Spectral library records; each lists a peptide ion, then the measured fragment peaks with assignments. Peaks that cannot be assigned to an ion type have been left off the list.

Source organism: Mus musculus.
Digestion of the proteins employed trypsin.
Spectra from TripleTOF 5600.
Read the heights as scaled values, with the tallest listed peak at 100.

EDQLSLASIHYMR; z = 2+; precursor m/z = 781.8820
101.0711	20.4 [imm Q],
136.0766	34.8 [imm Y],
175.1191	18.6 [y1],
217.0857	17.1 [a2],
227.0648	44.9 [b2-H2O],
242.1517	20.7 [int. QL],
244.0909	26.7 [int. DQ],
301.1282	28.8 [int. HY],
355.1266	65.3 [b3-H2O],
359.1904	16.5 [int. SLAS],
373.1337	47.2 [b3],
452.1979	16.5 [y3-NH3],
469.2235	31.0 [y3],
555.2313	20.6 [b5-H2O],
606.2769	32.7 [y4],
686.3205	22.8 [b12-NH3++],
773.3586	35.0 [prec-NH3++],
806.3997	51.2 [y6],
877.4199	79.8 [y7],
990.5167	51.0 [y8],
1059.5509	25.4 [y9-H2O],
1077.5182	91.4 [b10-NH3],
1077.5643	100.0 [y9],
1190.6378	18.5 [y10]
ID confidence: very high